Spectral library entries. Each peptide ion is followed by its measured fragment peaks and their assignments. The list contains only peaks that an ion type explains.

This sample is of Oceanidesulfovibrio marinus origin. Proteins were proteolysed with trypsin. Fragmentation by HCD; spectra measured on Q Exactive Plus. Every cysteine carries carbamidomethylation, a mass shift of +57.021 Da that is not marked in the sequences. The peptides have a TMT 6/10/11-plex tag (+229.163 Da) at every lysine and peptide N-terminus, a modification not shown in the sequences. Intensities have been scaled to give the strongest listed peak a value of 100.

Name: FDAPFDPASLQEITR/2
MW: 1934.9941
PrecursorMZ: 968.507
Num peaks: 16
120.081 10 Imm-F
175.119 17 y_1
230.170 53 intact tag
349.242 6 a_1
377.238 18 b_1
389.250 5 y_3
492.265 82 b_2
535.308 9 a_3
563.302 34 b_3
917.497 5 y_8
922.451 73 b_6
959.492 6 precursor-H2O 2+
960.000 9 precursor-H2O 2+ M+1
1014.558 100 y_9
1373.711 17 y_12
1444.745 16 y_13
Match probability: 99%